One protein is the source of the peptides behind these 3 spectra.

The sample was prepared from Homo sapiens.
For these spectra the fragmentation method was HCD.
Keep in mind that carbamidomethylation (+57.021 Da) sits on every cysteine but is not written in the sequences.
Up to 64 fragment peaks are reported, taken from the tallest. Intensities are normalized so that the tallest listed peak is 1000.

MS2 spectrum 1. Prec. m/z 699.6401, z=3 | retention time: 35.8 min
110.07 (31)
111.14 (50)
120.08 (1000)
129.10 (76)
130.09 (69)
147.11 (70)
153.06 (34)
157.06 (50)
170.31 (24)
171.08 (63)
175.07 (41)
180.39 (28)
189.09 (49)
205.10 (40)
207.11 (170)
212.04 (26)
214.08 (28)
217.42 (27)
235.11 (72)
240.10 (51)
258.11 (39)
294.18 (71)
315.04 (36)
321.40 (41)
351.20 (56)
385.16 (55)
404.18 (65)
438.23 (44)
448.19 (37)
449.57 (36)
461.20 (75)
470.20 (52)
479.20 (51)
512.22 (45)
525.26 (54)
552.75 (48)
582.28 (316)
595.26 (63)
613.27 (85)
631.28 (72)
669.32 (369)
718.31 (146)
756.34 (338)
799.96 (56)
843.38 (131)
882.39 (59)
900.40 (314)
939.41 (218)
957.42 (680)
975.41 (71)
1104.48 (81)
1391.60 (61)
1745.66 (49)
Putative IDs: {"GSHTTFSSTSFGGSSSGSSGFK": "99%"}
Explained peaks: {"147.11": "y1", "294.18": "y2", "351.20": "y3", "438.23": "y4", "525.26": "y5", "582.28": "y6", "669.32": "y7", "756.34": "y8", "843.38": "y9", "900.40": "y10", "957.42": "y11", "1104.48": "y12", "552.75": "y12(2+)", "631.28": "b6", "718.31": "b7", "129.10": "y1-H2O", "130.09": "y1-NH3", "882.39": "y10-H2O", "939.41": "y11-H2O", "613.27": "b6-H2O", "975.41": "b10-H2O", "157.06": "internal SS-H2O", "171.08": "internal ST-H2O", "175.07": "internal SS", "189.09": "internal ST", "205.10": "internal FG", "207.11": "internal FS-CO", "235.11": "internal FS", "110.07": "immonium H", "120.08": "immonium F"}

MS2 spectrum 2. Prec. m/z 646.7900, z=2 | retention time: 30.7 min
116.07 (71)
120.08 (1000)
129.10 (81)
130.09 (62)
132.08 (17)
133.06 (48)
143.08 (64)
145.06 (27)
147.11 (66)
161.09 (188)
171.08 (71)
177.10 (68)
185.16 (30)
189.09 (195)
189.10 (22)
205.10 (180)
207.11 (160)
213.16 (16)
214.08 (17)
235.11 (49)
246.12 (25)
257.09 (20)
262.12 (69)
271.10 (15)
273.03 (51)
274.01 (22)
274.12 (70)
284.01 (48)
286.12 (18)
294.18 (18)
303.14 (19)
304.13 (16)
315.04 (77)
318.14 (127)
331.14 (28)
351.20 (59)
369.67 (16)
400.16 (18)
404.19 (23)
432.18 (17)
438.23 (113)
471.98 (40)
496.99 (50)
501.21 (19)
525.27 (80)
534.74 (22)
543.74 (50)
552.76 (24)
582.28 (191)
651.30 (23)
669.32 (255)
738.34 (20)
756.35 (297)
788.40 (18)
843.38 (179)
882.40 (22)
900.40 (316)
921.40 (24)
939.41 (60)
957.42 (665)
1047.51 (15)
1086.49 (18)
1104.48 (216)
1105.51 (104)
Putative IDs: {"TSFGGSSSGSSGFK": "99%"}
Explained peaks: {"147.11": "y1", "294.18": "y2", "351.20": "y3", "438.23": "y4", "525.27": "y5", "582.28": "y6", "669.32": "y7", "756.35": "y8", "843.38": "y9", "900.40": "y10", "957.42": "y11", "1104.48": "y12", "552.76": "y12(2+)", "189.09": "b2", "129.10": "y1-H2O", "130.09": "y1-NH3", "651.30": "y7-H2O", "738.34": "y8-H2O", "369.67": "y8-H2O(2+)", "939.41": "y11-H2O", "1086.49": "y12-H2O", "543.74": "y12-H2O(2+)", "171.08": "b2-H2O", "318.14": "b3-H2O", "432.18": "b5-H2O", "161.09": "a2", "145.06": "internal GS", "177.10": "internal FG-CO", "205.10": "internal FG", "207.11": "internal SF-CO", "235.11": "internal SF", "262.12": "internal FGG", "120.08": "immonium F"}

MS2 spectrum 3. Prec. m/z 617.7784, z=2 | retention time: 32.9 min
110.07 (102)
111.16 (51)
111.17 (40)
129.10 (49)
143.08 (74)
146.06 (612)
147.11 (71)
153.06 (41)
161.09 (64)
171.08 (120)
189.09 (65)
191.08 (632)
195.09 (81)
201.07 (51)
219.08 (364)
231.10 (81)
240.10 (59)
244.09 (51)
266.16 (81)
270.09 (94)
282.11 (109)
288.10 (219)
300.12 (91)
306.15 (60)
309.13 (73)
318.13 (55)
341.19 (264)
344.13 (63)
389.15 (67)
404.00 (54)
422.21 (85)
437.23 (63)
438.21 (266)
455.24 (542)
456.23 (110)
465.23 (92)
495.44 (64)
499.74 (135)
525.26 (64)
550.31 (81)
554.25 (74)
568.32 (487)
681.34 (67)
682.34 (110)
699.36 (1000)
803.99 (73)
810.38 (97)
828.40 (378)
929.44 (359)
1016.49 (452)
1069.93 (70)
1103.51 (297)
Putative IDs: {"MSSTEMINGHK": "99%"}
Explained peaks: {"147.11": "y1", "341.19": "y3", "455.24": "y4", "568.32": "y5", "699.36": "y6", "828.40": "y7", "929.44": "y8", "465.23": "y8(2+)", "1016.49": "y9", "1103.51": "y10", "219.08": "b2", "129.10": "y1-H2O", "266.16": "y2-H2O", "438.21": "y4-NH3", "682.34": "y6-NH3", "810.38": "y7-H2O", "499.74": "y9-H2O(2+)", "201.07": "b2-H2O", "288.10": "b3-H2O", "389.15": "b4-H2O", "191.08": "a2", "161.09": "internal ST-CO", "171.08": "internal ST-H2O", "189.09": "internal ST", "195.09": "internal GH", "231.10": "internal TE", "300.12": "internal STE-H2O", "309.13": "internal NGH", "318.13": "internal STE", "422.21": "internal INGH", "110.07": "immonium H"}

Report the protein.
DnaJ homolog subfamily B member 8 (DNAJB8, Q8NHS0).

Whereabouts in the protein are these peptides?
GSHTTFSSTSFGGSSSGSSGFK (159-180), TSFGGSSSGSSGFK (167-180), MSSTEMINGHK (183-193).

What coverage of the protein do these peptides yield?
The covered part amounts to 33 of 232 residues (14%).